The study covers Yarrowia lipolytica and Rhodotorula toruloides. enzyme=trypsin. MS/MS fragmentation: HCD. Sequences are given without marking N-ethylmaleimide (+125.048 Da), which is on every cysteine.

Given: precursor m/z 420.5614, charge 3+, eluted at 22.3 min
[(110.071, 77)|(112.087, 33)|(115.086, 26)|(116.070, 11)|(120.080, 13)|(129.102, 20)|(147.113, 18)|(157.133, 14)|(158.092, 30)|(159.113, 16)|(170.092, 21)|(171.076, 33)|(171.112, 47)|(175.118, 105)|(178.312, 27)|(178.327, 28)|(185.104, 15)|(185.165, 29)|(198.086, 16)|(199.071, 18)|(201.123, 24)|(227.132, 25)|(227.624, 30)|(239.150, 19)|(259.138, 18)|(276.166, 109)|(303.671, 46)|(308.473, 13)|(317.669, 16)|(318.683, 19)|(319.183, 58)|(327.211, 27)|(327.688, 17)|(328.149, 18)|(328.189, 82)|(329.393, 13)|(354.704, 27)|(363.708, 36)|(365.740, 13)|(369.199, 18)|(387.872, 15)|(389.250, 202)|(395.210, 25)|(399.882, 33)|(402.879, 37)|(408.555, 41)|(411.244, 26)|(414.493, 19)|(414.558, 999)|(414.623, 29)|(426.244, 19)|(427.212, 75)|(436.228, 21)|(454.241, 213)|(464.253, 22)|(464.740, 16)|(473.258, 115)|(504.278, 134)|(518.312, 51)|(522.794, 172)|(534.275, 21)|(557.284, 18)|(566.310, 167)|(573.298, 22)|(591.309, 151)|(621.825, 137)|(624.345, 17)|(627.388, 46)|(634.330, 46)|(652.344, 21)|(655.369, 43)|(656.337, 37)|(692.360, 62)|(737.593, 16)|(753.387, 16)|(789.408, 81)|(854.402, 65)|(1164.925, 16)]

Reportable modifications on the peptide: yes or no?
No, nothing to report.

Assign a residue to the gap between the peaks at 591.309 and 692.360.
The gap amounts to 101.051; the matching residue is threonine (T) at residue mass 101.048.

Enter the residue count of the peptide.
The peptide has 11 residues.

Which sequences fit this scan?
1. QSVRPTSDLTR (0.99)

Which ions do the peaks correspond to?
112.087,imm(R-NH3)
158.092,y1-NH3
175.118,y1
198.086,b2-H2O
199.071,b2-NH3
227.132,b4-H2O^2
227.624,b4-NH3^2
259.138,y2-NH3
276.166,y2
389.250,y3
395.210,y7^2
414.558,precursor-H2O^3
427.212,b8-H2O^2
454.241,b4-NH3
464.253,y8-H2O^2
473.258,y8^2
504.278,y4
522.794,y9^2
534.275,b10-H2O^2
566.310,y10^2
573.298,y5-H2O
591.309,y5
652.344,b6-NH3
692.360,y6
789.408,y7
854.402,b8-NH3

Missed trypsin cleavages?
Zero.